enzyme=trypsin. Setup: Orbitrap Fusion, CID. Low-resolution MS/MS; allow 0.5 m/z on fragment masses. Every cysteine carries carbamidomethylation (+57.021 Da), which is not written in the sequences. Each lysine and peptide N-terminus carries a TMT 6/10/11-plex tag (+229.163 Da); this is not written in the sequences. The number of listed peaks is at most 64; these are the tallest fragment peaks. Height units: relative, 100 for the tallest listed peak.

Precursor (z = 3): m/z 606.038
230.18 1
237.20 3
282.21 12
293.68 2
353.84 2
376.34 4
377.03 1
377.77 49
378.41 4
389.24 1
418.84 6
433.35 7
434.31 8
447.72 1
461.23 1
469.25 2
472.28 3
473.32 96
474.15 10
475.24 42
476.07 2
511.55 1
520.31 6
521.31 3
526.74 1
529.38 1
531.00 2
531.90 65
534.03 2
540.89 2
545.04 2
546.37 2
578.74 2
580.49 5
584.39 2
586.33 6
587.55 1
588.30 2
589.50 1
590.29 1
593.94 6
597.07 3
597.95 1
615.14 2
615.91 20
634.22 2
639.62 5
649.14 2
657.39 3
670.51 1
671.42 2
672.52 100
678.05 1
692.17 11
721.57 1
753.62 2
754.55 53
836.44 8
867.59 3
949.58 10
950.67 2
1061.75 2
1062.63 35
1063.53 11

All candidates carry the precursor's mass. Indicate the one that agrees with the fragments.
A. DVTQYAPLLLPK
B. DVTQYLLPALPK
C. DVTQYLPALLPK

Answer: B (DVTQYLLPALPK). In terms of matched b and y ions, the counts are 7 for A, 14 for B and 10 for C.

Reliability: very high, 99%
Fragment matches: 672.52: b10(2+); 473.32: y2; 531.90: b7(2+); 754.55: y5; 377.77: y5(2+); 475.24: b6(2+); 1062.63: b7; 615.91: b9(2+); 1063.53: b7 isotope; 474.15: y2 isotope; 949.58: b6; 836.44: b5; 434.31: y6(2+); 586.33: y3; 580.49: b8(2+); 376.34: y1; 867.59: y6; 657.39: y4; 237.20: y2(2+); 950.67: b6 isotope